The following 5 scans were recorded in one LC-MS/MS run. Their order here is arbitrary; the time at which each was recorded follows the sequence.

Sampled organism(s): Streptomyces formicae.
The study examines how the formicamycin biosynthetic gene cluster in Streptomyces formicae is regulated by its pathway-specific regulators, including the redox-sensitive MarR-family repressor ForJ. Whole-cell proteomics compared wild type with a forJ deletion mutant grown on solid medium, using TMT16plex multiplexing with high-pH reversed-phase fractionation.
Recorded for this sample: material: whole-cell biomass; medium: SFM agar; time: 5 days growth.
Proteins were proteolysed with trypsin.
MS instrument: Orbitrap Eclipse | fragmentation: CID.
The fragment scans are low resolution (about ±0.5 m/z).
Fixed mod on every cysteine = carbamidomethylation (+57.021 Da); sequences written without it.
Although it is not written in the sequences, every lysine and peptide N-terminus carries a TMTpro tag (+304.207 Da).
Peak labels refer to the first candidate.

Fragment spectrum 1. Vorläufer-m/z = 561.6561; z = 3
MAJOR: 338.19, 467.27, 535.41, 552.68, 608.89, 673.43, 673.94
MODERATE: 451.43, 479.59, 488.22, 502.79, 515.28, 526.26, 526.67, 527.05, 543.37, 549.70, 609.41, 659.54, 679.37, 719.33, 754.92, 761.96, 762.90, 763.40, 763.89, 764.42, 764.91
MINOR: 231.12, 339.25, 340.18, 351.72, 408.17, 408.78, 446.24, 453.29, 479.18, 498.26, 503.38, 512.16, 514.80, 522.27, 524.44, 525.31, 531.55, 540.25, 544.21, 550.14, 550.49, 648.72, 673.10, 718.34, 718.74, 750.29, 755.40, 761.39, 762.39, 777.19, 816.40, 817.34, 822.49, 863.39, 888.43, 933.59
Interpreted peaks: [(338.19, "y2"), (467.27, "y3"), (679.37, "y5"), (340.18, "y5^2"), (750.29, "y6"), (863.39, "y7"), (933.59, "b5"), (502.79, "b6^2"), (608.89, "b8^2"), (673.43, "b9^2"), (754.92, "b10^2")]
Possible sequences:
- RFVLIAPDEYR (confidence 99%)
tR = 74.1 min

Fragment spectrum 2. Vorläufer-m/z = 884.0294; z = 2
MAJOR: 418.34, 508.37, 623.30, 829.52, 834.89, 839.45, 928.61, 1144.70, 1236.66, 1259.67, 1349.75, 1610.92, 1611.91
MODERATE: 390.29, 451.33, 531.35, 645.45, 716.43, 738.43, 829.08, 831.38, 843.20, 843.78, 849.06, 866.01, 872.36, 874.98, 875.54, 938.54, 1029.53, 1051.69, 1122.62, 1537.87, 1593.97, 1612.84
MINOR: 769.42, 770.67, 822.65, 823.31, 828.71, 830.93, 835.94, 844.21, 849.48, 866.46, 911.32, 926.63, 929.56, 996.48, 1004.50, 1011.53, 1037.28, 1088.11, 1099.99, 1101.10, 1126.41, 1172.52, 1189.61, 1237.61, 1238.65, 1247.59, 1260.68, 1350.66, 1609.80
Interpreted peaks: [(451.33, "y1"), (508.37, "y2"), (623.30, "y3"), (738.43, "y4"), (839.45, "y5"), (938.54, "y6"), (1051.69, "y7"), (1122.62, "y8"), (1236.66, "y9"), (1349.75, "y10"), (418.34, "b1"), (531.35, "b2"), (645.45, "b3"), (716.43, "b4"), (829.52, "b5"), (928.61, "b6"), (1029.53, "b7"), (1144.70, "b8"), (1259.67, "b9"), (1011.53, "b7-18"), (390.29, "a1"), (874.98, "p-18^2"), (929.56, "b6 13C"), (1237.61, "y9 13C"), (1260.68, "b9 13C"), (1350.66, "y10 13C")]
Possible sequences:
- LINALVTDDGK (confidence 99%)
tR = 86.5 min

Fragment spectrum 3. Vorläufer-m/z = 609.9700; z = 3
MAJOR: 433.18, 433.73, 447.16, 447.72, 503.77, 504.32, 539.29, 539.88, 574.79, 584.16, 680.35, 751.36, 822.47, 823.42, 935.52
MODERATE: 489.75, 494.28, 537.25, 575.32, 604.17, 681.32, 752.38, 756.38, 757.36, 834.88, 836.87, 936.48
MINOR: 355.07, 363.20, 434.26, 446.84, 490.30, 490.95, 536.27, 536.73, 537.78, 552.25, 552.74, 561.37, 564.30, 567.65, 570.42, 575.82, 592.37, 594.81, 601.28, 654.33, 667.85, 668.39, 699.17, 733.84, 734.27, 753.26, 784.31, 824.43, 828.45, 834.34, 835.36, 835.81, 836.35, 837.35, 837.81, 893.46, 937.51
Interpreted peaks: [(363.20, "y3"), (494.28, "y4"), (680.35, "y5"), (751.36, "y6"), (822.47, "y7"), (935.52, "y8"), (537.25, "y9^2"), (536.27, "b2"), (756.38, "b4"), (893.46, "b5"), (447.16, "b5^2"), (503.77, "b6^2"), (539.29, "b7^2"), (574.79, "b8^2"), (667.85, "b9^2"), (604.17, "p-18^3"), (752.38, "y6 13C"), (757.36, "b4 13C")]
Possible sequences:
- ACYGHLAAWMTSR (confidence 99%)
tR = 68.0 min

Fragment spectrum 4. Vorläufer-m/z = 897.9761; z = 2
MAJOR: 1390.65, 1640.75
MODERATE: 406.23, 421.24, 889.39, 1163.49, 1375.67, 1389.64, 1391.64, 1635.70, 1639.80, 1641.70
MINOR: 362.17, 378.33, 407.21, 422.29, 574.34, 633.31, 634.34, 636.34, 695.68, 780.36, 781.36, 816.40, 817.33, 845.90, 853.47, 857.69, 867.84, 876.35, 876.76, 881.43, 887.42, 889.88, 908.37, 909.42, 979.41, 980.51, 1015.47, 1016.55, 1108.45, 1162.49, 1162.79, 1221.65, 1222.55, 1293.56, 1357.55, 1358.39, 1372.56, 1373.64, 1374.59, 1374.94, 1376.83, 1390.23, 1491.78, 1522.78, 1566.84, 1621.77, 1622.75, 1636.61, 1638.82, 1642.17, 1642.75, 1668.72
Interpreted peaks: [(421.24, "y3"), (633.31, "y5"), (780.36, "y6"), (908.37, "y7"), (979.41, "y8"), (1221.65, "y10"), (1389.64, "y12"), (406.23, "b1"), (574.34, "b3"), (816.40, "b5"), (887.42, "b6"), (1015.47, "b7"), (1162.49, "b8"), (1372.56, "y12-17"), (378.33, "a1"), (407.21, "b1 13C"), (422.29, "y3 13C"), (817.33, "b5 13C"), (909.42, "y7 13C")]
Possible sequences:
- TPANQAQFPDFVR (confidence 99%)
tR = 71.2 min

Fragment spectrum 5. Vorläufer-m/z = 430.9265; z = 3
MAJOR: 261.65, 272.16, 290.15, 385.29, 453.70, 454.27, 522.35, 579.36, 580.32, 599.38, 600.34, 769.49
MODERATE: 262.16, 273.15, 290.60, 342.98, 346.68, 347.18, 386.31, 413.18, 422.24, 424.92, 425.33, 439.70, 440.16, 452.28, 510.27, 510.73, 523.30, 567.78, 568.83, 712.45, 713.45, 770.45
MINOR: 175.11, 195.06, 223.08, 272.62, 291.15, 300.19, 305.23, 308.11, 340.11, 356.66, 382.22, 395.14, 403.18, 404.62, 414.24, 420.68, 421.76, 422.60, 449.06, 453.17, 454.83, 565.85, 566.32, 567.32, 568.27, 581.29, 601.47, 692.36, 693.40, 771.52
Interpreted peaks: [(175.11, "y1"), (272.16, "y2"), (385.29, "y3"), (522.35, "y4"), (261.65, "y4^2"), (579.36, "y5"), (290.15, "y5^2"), (692.36, "y6"), (346.68, "y6^2"), (452.28, "b1"), (599.38, "b2"), (712.45, "b3"), (769.49, "b4"), (453.70, "b5^2"), (510.27, "b6^2"), (425.33, "p-18^3"), (386.31, "y3 13C"), (453.17, "b1 13C"), (523.30, "y4 13C"), (600.34, "b2 13C"), (770.45, "b4 13C")]
Possible sequences:
- FFLGHLPR (confidence 99%)
tR = 76.1 min